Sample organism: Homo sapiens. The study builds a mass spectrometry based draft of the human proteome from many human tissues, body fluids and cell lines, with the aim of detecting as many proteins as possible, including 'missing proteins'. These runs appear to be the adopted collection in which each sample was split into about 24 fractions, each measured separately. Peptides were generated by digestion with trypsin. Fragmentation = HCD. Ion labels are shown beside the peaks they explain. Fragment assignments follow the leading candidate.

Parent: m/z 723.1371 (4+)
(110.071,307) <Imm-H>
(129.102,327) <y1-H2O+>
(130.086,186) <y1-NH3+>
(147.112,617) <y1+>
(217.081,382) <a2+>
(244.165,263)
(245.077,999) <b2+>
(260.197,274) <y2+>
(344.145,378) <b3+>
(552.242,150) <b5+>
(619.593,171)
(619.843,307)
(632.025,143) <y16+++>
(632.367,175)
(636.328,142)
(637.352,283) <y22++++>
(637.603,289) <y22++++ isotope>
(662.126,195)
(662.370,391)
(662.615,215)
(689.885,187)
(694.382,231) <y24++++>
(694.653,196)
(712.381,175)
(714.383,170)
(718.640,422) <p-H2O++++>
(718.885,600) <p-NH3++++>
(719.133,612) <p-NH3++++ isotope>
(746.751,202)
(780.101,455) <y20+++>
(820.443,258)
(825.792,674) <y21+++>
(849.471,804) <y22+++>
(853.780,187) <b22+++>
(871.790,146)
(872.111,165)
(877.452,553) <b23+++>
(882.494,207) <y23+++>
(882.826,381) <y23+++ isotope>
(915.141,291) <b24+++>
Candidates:
- DEVAHTLTENRVLQNSRHPFLTALK (90%)
Molecular formula: C126H205N39O39
Mass error: -2.2 ppm
Bond coverage: 9 of 24
Protein match: RAC-alpha serine/threonine-protein kinase (AKT1, P31749)
Order not shown by the fragments: T6-E9, N10-T22